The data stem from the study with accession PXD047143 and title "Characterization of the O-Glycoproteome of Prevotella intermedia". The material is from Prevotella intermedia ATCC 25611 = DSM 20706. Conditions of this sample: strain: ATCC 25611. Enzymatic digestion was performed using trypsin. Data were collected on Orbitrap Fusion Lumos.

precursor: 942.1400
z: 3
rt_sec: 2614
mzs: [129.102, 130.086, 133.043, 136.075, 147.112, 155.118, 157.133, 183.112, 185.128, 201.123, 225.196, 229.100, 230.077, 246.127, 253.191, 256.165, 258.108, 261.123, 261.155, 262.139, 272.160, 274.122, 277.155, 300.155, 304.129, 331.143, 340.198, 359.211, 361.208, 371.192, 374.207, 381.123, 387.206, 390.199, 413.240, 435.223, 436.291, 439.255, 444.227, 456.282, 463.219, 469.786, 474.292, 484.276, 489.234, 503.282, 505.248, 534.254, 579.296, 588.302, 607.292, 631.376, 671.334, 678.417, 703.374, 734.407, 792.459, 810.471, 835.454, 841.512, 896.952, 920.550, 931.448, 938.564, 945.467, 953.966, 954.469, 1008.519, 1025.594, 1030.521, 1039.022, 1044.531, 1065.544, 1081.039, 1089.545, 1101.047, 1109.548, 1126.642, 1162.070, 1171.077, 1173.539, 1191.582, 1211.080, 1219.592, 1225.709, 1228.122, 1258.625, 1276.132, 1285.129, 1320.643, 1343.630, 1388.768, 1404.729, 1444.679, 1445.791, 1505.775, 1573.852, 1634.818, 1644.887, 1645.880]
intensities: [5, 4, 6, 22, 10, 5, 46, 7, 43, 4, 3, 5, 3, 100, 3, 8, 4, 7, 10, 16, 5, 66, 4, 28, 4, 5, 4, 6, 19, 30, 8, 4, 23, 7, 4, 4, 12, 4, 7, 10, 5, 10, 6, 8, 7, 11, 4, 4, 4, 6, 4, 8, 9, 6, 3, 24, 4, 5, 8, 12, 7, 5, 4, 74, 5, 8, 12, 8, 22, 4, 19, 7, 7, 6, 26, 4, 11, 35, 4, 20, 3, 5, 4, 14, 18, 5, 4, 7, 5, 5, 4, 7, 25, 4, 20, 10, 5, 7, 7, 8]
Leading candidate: ALADLYTGINSAETPNKTETPYIVDK [fairly confident]
PTMs: none
Formula: C125H198N30O44
Mass error: -7.0 ppm
Neutral mass: 2823.398 Da
Interpreted peaks:
mz,ion
147.112,y(1)+ +K
262.139,y(2)+ +D
361.208,y(3)+ +V
474.292,y(4)+ +I
734.407,y(6)+ +PY
835.454,y(7)+ +T
1065.544,y(9)+ +TE
1404.729,y(12)+ +PNK
1505.775,y(13)+ +T
1634.818,y(14)+ +E
896.952,y(16)++ +SA
953.966,y(17)++ +N
1039.022,y(19)++ +GI
1089.545,y(20)++ +T
1171.077,y(21)++ +Y
1285.129,y(23)++ +DL
1320.643,y(24)++ +A
185.128,b(2)+ +AL
256.165,b(3)+ +A
371.192,b(4)+ +D
484.276,b(5)+ +L
129.102,y(1)-H2O+
130.086,y(1)-NH3+
456.282,y(4)-H2O+
945.467,y(17)-NH3++
1081.039,y(20)-NH3++
1162.070,y(21)-H2O++
1276.132,y(23)-H2O++
157.133,a(2)+
272.160,int. TGI
300.155,int. LAD
340.198,int. PNK
374.207,int. PYI
413.240,int. LADL
435.223,int. LYTG
463.219,int. ADLY
588.302,int. PYIVD
671.334,int. PNKTET
136.075,imm(Y)
954.469,y(17)++ 13C
Looks chimeric with: C[Carbamidomethyl]LIGYSNNQEAQGYVTSPPLKLEGGK [z=3] - y(3)+ 261.155, b(2)+ 274.122, b(3)+ 387.206, y(4)+ 390.199, b(4)+ 444.227, y(5)+ 503.282, b(5)+ 607.292, y(6)+ 631.376, y(8)+ 841.512, y(9)+ 938.564, y(10)+ 1025.594, y(11)+ 1126.642, y(12)+ 1225.709, y(13)+ 1388.768, y(14)+ 1445.791, y(15)+ 1573.852, y(16)+ 1644.887